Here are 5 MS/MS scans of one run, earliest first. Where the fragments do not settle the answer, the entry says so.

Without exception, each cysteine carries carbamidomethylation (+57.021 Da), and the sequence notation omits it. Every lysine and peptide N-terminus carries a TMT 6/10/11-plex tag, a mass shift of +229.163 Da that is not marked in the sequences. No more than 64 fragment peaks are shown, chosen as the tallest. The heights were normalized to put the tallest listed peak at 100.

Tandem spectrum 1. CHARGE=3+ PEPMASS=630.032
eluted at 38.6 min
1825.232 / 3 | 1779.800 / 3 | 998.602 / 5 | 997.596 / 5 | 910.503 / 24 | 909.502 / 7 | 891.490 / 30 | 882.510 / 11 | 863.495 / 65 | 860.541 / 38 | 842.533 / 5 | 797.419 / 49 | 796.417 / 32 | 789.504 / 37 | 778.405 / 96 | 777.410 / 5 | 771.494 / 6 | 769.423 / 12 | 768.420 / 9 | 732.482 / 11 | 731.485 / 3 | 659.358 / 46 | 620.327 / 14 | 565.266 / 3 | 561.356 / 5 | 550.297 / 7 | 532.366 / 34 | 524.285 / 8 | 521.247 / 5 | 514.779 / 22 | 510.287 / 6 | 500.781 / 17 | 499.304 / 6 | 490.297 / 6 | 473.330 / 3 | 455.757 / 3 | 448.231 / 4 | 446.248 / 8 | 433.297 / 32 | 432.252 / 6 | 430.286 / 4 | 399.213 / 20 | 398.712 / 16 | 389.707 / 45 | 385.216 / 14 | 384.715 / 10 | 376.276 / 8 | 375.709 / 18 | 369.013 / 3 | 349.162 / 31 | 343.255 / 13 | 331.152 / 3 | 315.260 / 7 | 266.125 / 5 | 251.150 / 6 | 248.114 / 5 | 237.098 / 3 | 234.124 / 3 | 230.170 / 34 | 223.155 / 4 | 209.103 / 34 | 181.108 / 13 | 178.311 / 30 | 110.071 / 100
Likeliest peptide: unknown

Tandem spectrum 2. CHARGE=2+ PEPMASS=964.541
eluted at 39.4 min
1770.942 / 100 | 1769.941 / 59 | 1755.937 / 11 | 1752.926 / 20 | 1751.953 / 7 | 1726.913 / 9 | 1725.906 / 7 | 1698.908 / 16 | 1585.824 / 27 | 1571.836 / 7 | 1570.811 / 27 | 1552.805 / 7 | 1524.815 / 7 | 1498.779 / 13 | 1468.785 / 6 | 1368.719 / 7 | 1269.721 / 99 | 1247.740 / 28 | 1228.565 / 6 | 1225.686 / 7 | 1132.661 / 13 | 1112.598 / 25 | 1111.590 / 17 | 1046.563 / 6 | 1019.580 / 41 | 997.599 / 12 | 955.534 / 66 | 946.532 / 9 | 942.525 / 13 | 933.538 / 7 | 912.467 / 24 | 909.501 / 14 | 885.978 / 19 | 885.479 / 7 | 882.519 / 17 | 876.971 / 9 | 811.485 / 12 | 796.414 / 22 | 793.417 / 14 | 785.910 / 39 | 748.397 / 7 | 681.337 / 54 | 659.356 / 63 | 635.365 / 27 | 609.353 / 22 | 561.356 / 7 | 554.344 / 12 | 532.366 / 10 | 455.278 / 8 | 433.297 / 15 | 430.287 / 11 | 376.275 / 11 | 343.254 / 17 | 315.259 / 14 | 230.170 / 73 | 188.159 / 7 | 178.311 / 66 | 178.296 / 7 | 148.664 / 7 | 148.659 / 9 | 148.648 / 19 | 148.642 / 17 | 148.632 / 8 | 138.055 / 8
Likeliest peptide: unassigned

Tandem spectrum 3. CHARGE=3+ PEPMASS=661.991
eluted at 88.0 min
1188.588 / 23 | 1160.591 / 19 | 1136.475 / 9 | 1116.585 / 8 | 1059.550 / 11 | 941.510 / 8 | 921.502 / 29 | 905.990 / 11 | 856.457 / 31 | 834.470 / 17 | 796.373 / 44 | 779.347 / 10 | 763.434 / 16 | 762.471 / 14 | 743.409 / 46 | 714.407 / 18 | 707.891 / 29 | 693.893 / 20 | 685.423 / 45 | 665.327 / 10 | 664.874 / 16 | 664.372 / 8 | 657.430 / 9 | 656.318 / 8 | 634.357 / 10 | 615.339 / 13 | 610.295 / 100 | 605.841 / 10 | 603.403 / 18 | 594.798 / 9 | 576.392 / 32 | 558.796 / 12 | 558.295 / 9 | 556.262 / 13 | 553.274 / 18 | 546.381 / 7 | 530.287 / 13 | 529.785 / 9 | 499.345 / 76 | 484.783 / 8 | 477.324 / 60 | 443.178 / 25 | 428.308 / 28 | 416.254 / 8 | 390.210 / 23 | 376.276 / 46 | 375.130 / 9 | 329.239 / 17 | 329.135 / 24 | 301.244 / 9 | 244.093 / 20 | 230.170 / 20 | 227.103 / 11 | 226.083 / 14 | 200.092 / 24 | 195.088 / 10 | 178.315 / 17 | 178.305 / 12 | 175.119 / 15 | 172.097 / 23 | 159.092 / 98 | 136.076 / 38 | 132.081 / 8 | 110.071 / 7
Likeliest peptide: VVAWYD[-18.0106]NEWGYSQR [probable]
Marked peaks:
1188.588 / 23 b8 | 1160.591 / 19 a8 | 1136.475 / 9 y9 | 1116.585 / 8 ? | 1059.550 / 11 b7 | 941.510 / 8 ? | 921.502 / 29 ? | 905.990 / 11 ? | 856.457 / 31 ? | 834.470 / 17 ? | 796.373 / 44 y6 | 779.347 / 10 y6-NH3 | 763.434 / 16 ? | 762.471 / 14 ? | 743.409 / 46 ? | 714.407 / 18 ? | 707.891 / 29 ? | 693.893 / 20 ? | 685.423 / 45 b4 | 665.327 / 10 ? | 664.874 / 16 ? | 664.372 / 8 ? | 657.430 / 9 a4 | 656.318 / 8 precursor-NH3^3 | 634.357 / 10 ? | 615.339 / 13 ? | 610.295 / 100 y5 | 605.841 / 10 ? | 603.403 / 18 ? | 594.798 / 9 ? | 576.392 / 32 ? | 558.796 / 12 ? | 558.295 / 9 ? | 556.262 / 13 ? | 553.274 / 18 y4 | 546.381 / 7 ? | 530.287 / 13 ? | 529.785 / 9 ? | 499.345 / 76 b3 | 484.783 / 8 ? | 477.324 / 60 ? | 443.178 / 25 ? | 428.308 / 28 b2 | 416.254 / 8 ? | 390.210 / 23 y3 | 376.276 / 46 ? | 375.130 / 9 int. YD[-18.0106]N | 329.239 / 17 b1 | 329.135 / 24 ? | 301.244 / 9 a1 | 244.093 / 20 int. NE | 230.170 / 20 tag ion | 227.103 / 11 ? | 226.083 / 14 int. NE-H2O | 200.092 / 24 ? | 195.088 / 10 ? | 178.315 / 17 ? | 178.305 / 12 ? | 175.119 / 15 y1 | 172.097 / 23 ? | 159.092 / 98 imm(W) | 136.076 / 38 imm(Y) | 132.081 / 8 ? | 110.071 / 7 ?

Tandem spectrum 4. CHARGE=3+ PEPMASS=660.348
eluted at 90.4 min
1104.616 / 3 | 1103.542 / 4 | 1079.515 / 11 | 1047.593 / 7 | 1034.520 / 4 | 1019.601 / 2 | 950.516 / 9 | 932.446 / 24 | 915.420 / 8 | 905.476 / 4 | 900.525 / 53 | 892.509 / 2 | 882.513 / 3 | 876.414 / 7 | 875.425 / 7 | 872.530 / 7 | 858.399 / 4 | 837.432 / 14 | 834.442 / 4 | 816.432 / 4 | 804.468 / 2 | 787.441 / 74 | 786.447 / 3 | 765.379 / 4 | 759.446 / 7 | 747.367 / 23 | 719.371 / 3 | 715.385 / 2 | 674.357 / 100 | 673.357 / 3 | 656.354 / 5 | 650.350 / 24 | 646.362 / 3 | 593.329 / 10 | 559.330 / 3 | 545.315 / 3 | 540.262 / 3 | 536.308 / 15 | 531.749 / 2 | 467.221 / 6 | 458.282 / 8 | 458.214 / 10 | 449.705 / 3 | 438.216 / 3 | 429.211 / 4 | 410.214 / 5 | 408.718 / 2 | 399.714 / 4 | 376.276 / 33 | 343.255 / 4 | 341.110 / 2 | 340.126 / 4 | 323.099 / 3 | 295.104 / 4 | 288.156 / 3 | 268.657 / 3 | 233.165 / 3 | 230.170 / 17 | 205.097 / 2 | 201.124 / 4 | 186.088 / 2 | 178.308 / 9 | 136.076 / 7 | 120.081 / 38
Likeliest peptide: LDTDILFGQN[-17.0265]GGCK [likely]
Marked peaks:
1104.616 / 3 b8 | 1103.542 / 4 ? | 1079.515 / 11 y8 | 1047.593 / 7 b7 | 1034.520 / 4 ? | 1019.601 / 2 a7 | 950.516 / 9 ? | 932.446 / 24 y7 | 915.420 / 8 y7-NH3 | 905.476 / 4 ? | 900.525 / 53 b6 | 892.509 / 2 ? | 882.513 / 3 b6-H2O | 876.414 / 7 ? | 875.425 / 7 y6 | 872.530 / 7 a6 | 858.399 / 4 y6-NH3 | 837.432 / 14 ? | 834.442 / 4 ? | 816.432 / 4 ? | 804.468 / 2 ? | 787.441 / 74 b5 | 786.447 / 3 ? | 765.379 / 4 ? | 759.446 / 7 a5 | 747.367 / 23 y5 | 719.371 / 3 ? | 715.385 / 2 ? | 674.357 / 100 b4 | 673.357 / 3 ? | 656.354 / 5 ? | 650.350 / 24 y4 | 646.362 / 3 a4 | 593.329 / 10 y3 | 559.330 / 3 b3 | 545.315 / 3 ? | 540.262 / 3 y8^2 | 536.308 / 15 y2 | 531.749 / 2 y8-NH3^2 | 467.221 / 6 ? | 458.282 / 8 b2 | 458.214 / 10 y7-NH3^2 | 449.705 / 3 ? | 438.216 / 3 y6^2 | 429.211 / 4 ? | 410.214 / 5 ? | 408.718 / 2 ? | 399.714 / 4 ? | 376.276 / 33 y1 | 343.255 / 4 b1 | 341.110 / 2 ? | 340.126 / 4 int. GQN[-17.0265]G | 323.099 / 3 ? | 295.104 / 4 ? | 288.156 / 3 ? | 268.657 / 3 y2^2 | 233.165 / 3 ? | 230.170 / 17 tag ion | 205.097 / 2 int. FG | 201.124 / 4 ? | 186.088 / 2 int. GQ | 178.308 / 9 ? | 136.076 / 7 ? | 120.081 / 38 imm(F)

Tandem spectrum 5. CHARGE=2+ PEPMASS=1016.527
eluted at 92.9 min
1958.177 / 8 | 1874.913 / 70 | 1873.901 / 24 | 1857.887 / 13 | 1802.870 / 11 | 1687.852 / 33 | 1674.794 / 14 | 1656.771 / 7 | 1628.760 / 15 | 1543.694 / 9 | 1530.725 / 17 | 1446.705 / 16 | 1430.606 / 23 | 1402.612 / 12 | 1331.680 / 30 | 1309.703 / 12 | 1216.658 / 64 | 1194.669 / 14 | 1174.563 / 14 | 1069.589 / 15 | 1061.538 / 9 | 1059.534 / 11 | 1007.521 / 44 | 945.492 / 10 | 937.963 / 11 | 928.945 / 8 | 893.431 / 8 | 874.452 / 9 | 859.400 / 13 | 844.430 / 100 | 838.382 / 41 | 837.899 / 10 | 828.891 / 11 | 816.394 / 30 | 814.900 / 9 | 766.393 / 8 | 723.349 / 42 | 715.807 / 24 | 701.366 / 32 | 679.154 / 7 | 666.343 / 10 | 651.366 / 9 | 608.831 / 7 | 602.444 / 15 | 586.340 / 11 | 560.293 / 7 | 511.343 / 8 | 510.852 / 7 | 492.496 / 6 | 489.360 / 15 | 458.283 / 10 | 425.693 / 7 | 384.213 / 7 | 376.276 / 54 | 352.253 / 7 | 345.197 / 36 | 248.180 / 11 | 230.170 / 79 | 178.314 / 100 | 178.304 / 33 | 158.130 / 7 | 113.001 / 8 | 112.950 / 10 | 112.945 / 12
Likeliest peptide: DLQDDFMGGAEIIK and a sodium ion in place of a proton (+21.982 Da), position not fixed by the fragments [probable]
Marked peaks:
1958.177 / 8 ? | 1874.913 / 70 ? | 1873.901 / 24 ? | 1857.887 / 13 ? | 1802.870 / 11 ? | 1687.852 / 33 y13 | 1674.794 / 14 ? | 1656.771 / 7 b13 | 1628.760 / 15 ? | 1543.694 / 9 b12 | 1530.725 / 17 ? | 1446.705 / 16 y11 | 1430.606 / 23 b11 | 1402.612 / 12 a11 | 1331.680 / 30 y10 | 1309.703 / 12 ? | 1216.658 / 64 y9 | 1194.669 / 14 ? | 1174.563 / 14 ? | 1069.589 / 15 y8 | 1061.538 / 9 ? | 1059.534 / 11 ? | 1007.521 / 44 precursor-H2O^2 | 945.492 / 10 ? | 937.963 / 11 ? | 928.945 / 8 ? | 893.431 / 8 ? | 874.452 / 9 ? | 859.400 / 13 ? | 844.430 / 100 y13^2 | 838.382 / 41 ? | 837.899 / 10 ? | 828.891 / 11 ? | 816.394 / 30 b5 | 814.900 / 9 ? | 766.393 / 8 ? | 723.349 / 42 ? | 715.807 / 24 ? | 701.366 / 32 b4 | 679.154 / 7 ? | 666.343 / 10 y10^2 | 651.366 / 9 ? | 608.831 / 7 y9^2 | 602.444 / 15 y3 | 586.340 / 11 b3 | 560.293 / 7 ? | 511.343 / 8 ? | 510.852 / 7 ? | 492.496 / 6 ? | 489.360 / 15 y2 | 458.283 / 10 b2 | 425.693 / 7 ? | 384.213 / 7 ? | 376.276 / 54 y1 | 352.253 / 7 ? | 345.197 / 36 b1 | 248.180 / 11 ? | 230.170 / 79 tag ion | 178.314 / 100 ? | 178.304 / 33 ? | 158.130 / 7 ? | 113.001 / 8 ? | 112.950 / 10 ? | 112.945 / 12 ?

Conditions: Derived from Arabidopsis thaliana. Seedlings lysed in urea/SDS buffer, FASP digestion, TMT6 labelling, offline pre-fractionation on Ultimate 3000, nano-LC-MS/MS on Orbitrap Fusion Lumos with EASY-nLC; Proteome Discoverer 2.1 and Scaffold Q+. Sample details: strain: Col-4; material: seedlings; genotype: wild type; medium: half-strength Murashige and Skoog, 1% sucrose, agar; fraction: 5. Digested with trypsin. MS instrument: Orbitrap Fusion Lumos | fragmentation: HCD.